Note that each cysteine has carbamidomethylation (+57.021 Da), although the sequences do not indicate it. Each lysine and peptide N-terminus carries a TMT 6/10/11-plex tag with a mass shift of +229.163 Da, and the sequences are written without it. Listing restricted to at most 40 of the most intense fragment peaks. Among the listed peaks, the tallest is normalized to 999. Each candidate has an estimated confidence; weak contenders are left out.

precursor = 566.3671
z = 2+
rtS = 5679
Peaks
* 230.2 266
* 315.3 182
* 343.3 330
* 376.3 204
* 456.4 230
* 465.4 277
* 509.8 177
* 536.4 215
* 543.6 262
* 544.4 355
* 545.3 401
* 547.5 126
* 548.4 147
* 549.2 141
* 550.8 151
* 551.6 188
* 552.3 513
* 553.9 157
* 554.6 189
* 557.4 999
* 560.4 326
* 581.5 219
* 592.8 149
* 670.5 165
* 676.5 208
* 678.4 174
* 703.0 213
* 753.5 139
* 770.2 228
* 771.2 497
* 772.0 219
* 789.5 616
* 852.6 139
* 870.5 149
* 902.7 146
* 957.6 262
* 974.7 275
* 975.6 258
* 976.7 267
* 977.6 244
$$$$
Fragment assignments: 676.5 (y6) | 789.5 (y7 +L) | 343.3 (b1 +I) | 456.4 (b2 +L) | 670.5 (b4 +TI) | 870.5 (b6 +TV) | 957.6 (b7 +S) | 753.5 (b5-18) | 852.6 (b6-18) | 315.3 (a1)
Top hit: ILTITVSR
Assignment confidence: 0.95
Elemental formula: C48[13C]4H95N12[15N]O14; Mass error: -2.6 ppm; Bonds covered: 5 of 7; Observed mass: 1130.720 Da; Order taken from the database: T3-I4, T5-V6

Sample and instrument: Taxonomy: Homo sapiens. Digestion enzyme: trypsin. Fragment spectra were generated by CID and measured on Orbitrap Fusion Lumos. MS2 resolution: low (0.5 m/z tolerance).